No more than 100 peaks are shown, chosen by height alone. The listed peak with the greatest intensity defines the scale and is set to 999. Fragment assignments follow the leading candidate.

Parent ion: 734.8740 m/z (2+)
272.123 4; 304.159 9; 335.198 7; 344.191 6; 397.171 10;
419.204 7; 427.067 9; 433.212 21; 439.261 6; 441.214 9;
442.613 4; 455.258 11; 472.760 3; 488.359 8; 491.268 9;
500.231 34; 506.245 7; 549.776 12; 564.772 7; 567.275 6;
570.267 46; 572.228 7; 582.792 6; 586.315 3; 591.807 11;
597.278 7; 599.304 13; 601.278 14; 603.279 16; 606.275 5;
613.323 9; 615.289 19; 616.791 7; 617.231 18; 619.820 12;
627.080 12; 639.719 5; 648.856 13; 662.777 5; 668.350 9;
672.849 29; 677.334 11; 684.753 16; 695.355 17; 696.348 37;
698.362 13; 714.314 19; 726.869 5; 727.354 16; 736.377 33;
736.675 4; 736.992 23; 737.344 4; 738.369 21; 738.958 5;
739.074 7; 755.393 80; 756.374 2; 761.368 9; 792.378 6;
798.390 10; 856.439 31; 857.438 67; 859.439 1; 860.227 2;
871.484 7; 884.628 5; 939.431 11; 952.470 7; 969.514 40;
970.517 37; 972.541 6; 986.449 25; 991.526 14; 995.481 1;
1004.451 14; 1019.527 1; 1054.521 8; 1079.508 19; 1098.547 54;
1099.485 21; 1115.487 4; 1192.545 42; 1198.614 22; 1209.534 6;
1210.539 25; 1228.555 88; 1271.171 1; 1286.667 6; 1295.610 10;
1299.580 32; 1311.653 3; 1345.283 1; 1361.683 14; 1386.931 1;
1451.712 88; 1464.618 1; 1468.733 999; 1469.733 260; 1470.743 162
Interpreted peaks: b3 272.123; y2 304.159; y3 433.212; b5 500.231; y9^2 549.776; y4 570.267; y10^2 599.304; b6 613.323; y11^2 648.856; y12-18^2 668.350; b7-18 696.348; y5 698.362; y6-17 738.369; y6 755.393; y7 856.439; y8 969.514; y8 M+1 970.517; b10-17 1019.527; y9 1098.547
Hits:
1) DGVVEITGKHEER - 0.99
Formula: C61H101N19O23; Backbone bonds with an ion: 10 of 12; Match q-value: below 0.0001; Neutral mass: 1467.733 Da; Residues whose order the peaks leave open: D1-G2, E12-R13

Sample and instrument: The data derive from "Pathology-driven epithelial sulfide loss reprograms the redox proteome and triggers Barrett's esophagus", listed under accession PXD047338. Taxon: Homo sapiens. Sample details: material: esophageal biopsy. Protease used: trypsin. Acquisition instrument: timsTOF Pro 2.